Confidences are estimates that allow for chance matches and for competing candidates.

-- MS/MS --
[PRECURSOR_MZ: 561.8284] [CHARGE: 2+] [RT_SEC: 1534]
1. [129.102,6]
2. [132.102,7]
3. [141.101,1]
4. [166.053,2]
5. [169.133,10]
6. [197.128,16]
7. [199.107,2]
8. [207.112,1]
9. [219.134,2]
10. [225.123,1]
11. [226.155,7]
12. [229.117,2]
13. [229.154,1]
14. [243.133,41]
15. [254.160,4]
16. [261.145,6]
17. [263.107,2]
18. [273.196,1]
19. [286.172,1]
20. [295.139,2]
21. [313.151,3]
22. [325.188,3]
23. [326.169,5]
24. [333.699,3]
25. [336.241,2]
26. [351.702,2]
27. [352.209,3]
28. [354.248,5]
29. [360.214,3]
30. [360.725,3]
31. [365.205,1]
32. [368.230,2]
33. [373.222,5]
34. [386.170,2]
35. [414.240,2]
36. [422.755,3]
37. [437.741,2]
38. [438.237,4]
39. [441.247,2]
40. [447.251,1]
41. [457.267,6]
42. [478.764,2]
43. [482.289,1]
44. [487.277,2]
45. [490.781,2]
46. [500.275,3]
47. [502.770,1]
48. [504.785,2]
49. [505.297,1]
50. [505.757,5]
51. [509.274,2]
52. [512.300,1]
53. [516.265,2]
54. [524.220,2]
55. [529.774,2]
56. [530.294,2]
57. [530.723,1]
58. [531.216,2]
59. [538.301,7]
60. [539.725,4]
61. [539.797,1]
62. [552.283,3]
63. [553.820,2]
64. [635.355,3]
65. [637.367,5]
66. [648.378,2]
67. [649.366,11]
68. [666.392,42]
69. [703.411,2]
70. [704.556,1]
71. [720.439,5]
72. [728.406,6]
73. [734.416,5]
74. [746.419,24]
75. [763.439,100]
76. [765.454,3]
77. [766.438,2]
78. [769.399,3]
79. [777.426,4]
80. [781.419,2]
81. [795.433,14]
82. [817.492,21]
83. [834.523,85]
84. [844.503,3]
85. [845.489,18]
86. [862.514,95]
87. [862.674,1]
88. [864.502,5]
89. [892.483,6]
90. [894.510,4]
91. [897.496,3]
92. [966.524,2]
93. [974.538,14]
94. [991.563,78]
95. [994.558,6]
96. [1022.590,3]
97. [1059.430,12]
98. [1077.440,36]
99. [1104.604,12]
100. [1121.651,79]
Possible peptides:
1) KPKPTNPVEI, 0.99
Modifications: none
Formula: C51H87N13O15
Calculated monoisotopic mass: 1121.6445 Da
Bond coverage: 7 of 9
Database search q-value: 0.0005
Species: Homo sapiens
Observed mass: 1121.642 Da
Residues the ladder does not order: P4-N6
Ions assigned: 132.102 y(1), 261.145 y(2), 360.214 y(3), 457.267 y(4), 769.399 y(7), 897.496 y(8), 994.558 y(9), 226.155 b(2), 354.248 b(3), 666.392 b(6), 333.699 b(6)^2, 763.439 b(7), 862.514 b(8), 991.563 b(9), 243.133 y(2)-H2O, 336.241 b(3)-H2O, 648.378 b(6)-H2O, 649.366 b(6)-NH3, 325.188 b(6)-NH3^2, 746.419 b(7)-NH3, 373.222 b(7)-H2O^2, 844.503 b(8)-H2O, 845.489 b(8)-NH3, 422.755 b(8)-H2O^2, 974.538 b(9)-NH3, 487.277 b(9)-H2O^2, 834.523 a(8), 169.133 int(PV-CO), 197.128 int(PV), 199.107 int(PT), 229.117 int(VE), 295.139 int(PTN-H2O), 313.151 int(PTN), 326.169 int(PVE), 441.247 int(KPTN), 509.274 int(PTNPV), 538.301 int(PKPTN), 635.355 int(PKPTNP)

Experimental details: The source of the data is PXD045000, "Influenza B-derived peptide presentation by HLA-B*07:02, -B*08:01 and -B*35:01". This one is from Homo sapiens. Recorded for this sample: strain: C1R.B*07:02; material: B-lymphoblastoid cells; genotype: transfected with HLA-B*07:02; treatment: uninfected; extract: HLA class I peptides immunopurified with W6/32 antibody; fraction: pool 2. Note that the peptides were measured with no protease digestion. The experiment used Q Exactive as its mass spectrometer.